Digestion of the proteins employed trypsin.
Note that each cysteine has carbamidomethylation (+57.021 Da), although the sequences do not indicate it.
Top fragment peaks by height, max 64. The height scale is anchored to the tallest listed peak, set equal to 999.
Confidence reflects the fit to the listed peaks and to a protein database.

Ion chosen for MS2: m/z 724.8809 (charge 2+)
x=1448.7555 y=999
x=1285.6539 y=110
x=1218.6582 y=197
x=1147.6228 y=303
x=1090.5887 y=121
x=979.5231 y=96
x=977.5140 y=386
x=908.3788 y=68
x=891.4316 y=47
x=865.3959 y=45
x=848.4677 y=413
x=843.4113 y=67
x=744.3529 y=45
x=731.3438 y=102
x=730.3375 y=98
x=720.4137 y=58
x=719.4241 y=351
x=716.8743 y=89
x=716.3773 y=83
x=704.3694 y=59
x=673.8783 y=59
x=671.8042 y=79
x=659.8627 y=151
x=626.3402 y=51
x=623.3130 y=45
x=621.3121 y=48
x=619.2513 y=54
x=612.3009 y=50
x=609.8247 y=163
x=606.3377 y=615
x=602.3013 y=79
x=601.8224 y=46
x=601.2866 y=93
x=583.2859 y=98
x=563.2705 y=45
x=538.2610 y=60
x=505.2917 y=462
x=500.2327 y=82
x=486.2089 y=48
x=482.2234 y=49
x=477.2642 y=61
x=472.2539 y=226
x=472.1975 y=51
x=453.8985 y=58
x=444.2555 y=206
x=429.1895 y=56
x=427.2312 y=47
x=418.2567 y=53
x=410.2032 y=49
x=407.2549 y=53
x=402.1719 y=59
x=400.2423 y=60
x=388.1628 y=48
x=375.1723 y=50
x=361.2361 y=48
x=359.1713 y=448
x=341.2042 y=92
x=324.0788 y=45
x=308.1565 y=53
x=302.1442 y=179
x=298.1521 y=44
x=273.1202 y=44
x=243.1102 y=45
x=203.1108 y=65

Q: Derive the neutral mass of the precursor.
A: 1447.747 Da, found by subtracting 1.00728 from the m/z and multiplying the difference by 2.

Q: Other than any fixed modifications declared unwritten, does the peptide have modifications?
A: No reportable modification.

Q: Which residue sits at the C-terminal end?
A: Residue: lysine (K).

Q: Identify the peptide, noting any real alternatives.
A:
1. MVAGLEEITSGTLK (prob. 99%)

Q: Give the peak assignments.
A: 1448.76 is prec, 606.34 is y6, 505.29 is y5, 359.17 is b4, 848.47 is y8, 977.51 is y9, 719.42 is y7, 1147.62 is y11, 472.25 is b5, 1218.66 is y12, 609.82 is y12^2+, 1090.59 is y10, 583.29 is b6-18, 730.34 is b7, 601.29 is b6, 716.87 is prec-17^2+ iso1, 716.38 is prec-17^2+, 843.41 is b8, 418.26 is y4, 361.24 is y3

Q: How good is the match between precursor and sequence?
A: The error is -8.3 ppm, given a calculated m/z of 724.8869.